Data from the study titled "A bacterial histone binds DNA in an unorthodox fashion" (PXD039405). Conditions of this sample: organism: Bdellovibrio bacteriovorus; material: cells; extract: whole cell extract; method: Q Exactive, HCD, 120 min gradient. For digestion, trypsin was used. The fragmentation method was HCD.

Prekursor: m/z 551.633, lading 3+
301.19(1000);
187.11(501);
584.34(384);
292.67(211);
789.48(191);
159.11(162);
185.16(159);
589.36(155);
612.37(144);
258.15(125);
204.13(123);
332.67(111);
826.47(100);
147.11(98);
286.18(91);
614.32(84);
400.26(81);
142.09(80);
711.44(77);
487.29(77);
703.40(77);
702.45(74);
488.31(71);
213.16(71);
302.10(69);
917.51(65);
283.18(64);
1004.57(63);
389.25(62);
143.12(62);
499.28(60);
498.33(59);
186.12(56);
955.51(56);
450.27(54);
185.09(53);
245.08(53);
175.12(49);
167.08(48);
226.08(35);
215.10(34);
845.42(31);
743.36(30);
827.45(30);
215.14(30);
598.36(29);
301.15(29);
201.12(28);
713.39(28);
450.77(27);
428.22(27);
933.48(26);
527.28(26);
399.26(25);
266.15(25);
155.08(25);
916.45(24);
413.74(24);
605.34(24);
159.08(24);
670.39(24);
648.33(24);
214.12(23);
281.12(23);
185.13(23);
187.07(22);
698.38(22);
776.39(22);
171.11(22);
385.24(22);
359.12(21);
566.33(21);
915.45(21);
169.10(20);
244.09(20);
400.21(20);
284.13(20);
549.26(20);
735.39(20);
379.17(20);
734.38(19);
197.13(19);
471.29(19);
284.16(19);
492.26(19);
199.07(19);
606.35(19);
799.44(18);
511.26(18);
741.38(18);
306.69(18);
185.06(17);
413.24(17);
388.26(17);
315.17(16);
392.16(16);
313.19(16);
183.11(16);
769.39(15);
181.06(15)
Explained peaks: {"y1 +K": 147.11, "y2 +G": 204.13, "y3 +P": 301.19, "y4 +V": 400.26, "y5 +S": 487.29, "y6 +P": 584.34, "y6^2": 292.67, "y7 +N": 698.38, "b2 +IV": 213.16, "b3 +K[Carboxymethyl]": 399.26, "b4 +V": 498.33, "b5 +N": 612.37, "b5^2": 306.69, "b6 +V": 711.44, "b7 +D": 826.47, "b7^2": 413.74, "b8 +E": 955.51, "y2-H2O": 186.12, "y2-NH3": 187.11, "y3-H2O": 283.18, "y3-NH3": 284.16, "y6-H2O": 566.33, "a2": 185.16, "int. PG": 155.08, "int. PS-H2O": 167.08, "int. PS": 185.09, "int. VP": 197.13, "int. VN": 214.12, "int. VD": 215.10, "int. EN-H2O": 226.08, "int. EN": 244.09, "int. DE": 245.08, "int. VK[Carboxymethyl]": 286.18, "int. VNV": 313.19, "int. DEN": 359.12, "int. VK[Carboxymethyl]V": 385.24, "int. VNVD": 428.22, "int. VK[Carboxymethyl]VN": 499.28}
Candidate: IVK[Carboxymethyl]VNVDENPSVPGK
How sure: 0.75
Observed mass: 1651.877 Da